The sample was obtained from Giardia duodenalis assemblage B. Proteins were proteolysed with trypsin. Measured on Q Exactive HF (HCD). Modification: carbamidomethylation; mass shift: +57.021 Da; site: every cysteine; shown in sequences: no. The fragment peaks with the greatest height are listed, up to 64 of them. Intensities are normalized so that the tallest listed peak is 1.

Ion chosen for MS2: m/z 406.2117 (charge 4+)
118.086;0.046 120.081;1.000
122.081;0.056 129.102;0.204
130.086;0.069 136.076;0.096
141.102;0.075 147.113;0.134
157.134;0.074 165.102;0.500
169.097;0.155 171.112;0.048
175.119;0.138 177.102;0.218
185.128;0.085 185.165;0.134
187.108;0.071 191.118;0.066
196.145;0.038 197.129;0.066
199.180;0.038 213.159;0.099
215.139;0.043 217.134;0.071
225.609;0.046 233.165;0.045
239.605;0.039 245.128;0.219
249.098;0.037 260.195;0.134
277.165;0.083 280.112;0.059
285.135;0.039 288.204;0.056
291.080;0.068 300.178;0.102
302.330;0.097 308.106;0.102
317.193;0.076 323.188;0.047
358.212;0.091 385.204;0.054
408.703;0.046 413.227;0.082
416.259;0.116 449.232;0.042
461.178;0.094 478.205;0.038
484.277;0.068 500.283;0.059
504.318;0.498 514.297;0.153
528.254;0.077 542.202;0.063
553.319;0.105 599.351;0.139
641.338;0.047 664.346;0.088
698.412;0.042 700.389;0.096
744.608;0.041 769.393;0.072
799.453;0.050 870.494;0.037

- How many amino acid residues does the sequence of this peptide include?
  15 amino acid residues.

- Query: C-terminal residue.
  It is arginine (R).

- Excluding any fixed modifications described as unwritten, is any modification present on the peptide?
  Yes, modified as follows: oxidation on M1.

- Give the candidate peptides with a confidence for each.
  * M[+15.9949]AGEHLPAVFHVAAR (0.98)

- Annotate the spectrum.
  {"y1": 175.119, "y3": 317.193, "y4": 416.259, "y5": 553.319, "y5++": 277.165, "y6": 700.389, "y7": 799.453, "y8": 870.494, "y9++": 484.277, "y9+++": 323.188, "b5": 542.202, "b5-CH4SO": 478.205, "imm F": 120.081}

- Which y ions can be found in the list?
  y1, y3, y4, y5, y6, y7, y8 and y9.

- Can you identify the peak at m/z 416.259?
  m/z: 416.259 | Ion: y4 | Description: the last 4 residues (VAAR), charge 1+

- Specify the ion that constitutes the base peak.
  m/z 120.081 is labelled imm F, which refers to the immonium ion of phenylalanine.

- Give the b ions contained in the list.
  b5.